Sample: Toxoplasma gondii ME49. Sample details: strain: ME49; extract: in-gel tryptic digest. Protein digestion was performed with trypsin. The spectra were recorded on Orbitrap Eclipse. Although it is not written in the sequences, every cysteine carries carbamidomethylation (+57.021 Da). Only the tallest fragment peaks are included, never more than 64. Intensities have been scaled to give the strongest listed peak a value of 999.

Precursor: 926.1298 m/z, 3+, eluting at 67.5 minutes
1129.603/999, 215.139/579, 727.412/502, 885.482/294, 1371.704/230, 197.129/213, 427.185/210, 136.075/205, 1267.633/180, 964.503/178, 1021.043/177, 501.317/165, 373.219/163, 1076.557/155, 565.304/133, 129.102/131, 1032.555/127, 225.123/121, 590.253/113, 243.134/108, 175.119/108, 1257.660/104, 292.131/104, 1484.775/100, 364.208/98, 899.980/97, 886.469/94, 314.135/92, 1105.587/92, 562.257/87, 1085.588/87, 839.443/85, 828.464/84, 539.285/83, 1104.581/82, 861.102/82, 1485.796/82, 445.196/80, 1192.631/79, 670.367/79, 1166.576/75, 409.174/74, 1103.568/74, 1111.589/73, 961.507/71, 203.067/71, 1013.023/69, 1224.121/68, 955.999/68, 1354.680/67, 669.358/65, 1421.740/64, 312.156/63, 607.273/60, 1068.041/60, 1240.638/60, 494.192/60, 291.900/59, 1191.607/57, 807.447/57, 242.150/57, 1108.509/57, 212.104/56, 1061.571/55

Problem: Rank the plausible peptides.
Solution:
* EISDYQLEADKLNQPFGTPEKPTR	99%

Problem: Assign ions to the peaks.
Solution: 136.08 immonium Y, 175.12 y1, 203.07 internal-SD, 215.14 a2, 225.12 b2-H2O, 242.15 internal-QL, 243.13 b2, 292.13 internal-YQ, 312.16 b3-H2O, 364.21 y6++, 373.22 y3, 427.19 b4-H2O, 445.20 b4, 494.19 internal-SDYQ, 501.32 y4, 565.30 y10++, 590.25 b5-H2O, 727.41 y6, 828.46 y7, 885.48 y8, 899.98 y16++, 956.00 y17-NH3++, 964.50 y17++, 1021.04 y18++, 1032.56 y9, 1076.56 y19-NH3++, 1111.59 y10-H2O, 1129.60 y10, 1224.12 y21++, 1240.64 y11-NH3, 1257.66 y11, 1267.63 y22++, 1354.68 y12-NH3, 1371.70 y12, 1484.78 y13

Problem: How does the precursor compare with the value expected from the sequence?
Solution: The error is -1.4 ppm relative to the theoretical m/z of 926.1311.

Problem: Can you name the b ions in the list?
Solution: b2 and b4.

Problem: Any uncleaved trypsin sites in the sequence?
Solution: The enzyme failed to cut after K11, giving a count of 1.